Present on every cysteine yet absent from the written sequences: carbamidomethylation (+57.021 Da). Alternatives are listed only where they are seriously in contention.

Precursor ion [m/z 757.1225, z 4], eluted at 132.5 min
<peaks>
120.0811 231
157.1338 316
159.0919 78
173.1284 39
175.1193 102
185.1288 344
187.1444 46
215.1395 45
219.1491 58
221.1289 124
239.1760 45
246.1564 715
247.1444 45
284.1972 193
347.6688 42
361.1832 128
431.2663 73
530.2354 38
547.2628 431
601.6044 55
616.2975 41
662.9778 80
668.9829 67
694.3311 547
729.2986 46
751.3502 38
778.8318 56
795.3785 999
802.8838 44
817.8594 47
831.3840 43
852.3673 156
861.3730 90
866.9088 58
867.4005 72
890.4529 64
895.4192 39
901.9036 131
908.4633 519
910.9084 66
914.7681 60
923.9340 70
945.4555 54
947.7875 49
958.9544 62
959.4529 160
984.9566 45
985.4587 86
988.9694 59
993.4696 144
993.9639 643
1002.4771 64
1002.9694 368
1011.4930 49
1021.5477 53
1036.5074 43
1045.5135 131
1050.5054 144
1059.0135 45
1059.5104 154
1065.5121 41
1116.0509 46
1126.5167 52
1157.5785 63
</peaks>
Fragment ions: y1 175.1193, y2 246.1564, y3 361.1832, y4 547.2628, y5 694.3311, y5 2+ 347.6688, y6 795.3785, y7 908.4633, y8 1021.5477, y20 2+ 1065.5121, y25 3+ 914.7681, y26 3+ 947.7875, b2 185.1288, b3 284.1972, b4 431.2663, b9 1011.4930, b10 1126.5167, b14 2+ 802.8838, b16 2+ 866.9088, b17 2+ 895.4192, b18 2+ 923.9340, b18 3+ 616.2975, b19 2+ 959.4529, b20 2+ 1002.9694, b20 3+ 668.9829, b21 2+ 1059.5104, b22 2+ 1116.0509, y4-NH3 530.2354, y7-H2O 890.4529, b20-H2O 2+ 993.9639, b21-H2O 2+ 1050.5054, b23-H2O 2+ 1157.5785, a2 157.1338, int LT-CO 187.1444, int LT 215.1395, int VF-CO 219.1491, int VF 247.1444, Imm-F 120.0811, Imm-W 159.0919
Likeliest peptide: ALVFVDNHDN[+0.9840]QRGHGAGGASILTFWDAR 85%; ALVFVDNHDNQ[+0.9840]RGHGAGGASILTFWDAR 10%
The fragments leave the site open.
PTMs: deamidation on N10; Elemental formula: C133H197N41O41; Theoretical neutral mass: 3024.4591 Da; Precursor mass error: +0.6 ppm; Matched intensity: 80%; Bond coverage: 19 of 27; Precursor neutral mass: 3024.461 Da; Order not fixed by the main ion series: A1-L2, V5-H8, Q11-H14, G15-A16

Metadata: Sample origin: Homo sapiens. Sample conditions: material: stimulated saliva; extract: LysC and trypsin digest; method: nano-LC C18 reversed phase, Q Exactive HF, top12 DDA HCD. The digest was prepared with trypsin. The method of fragmentation was HCD.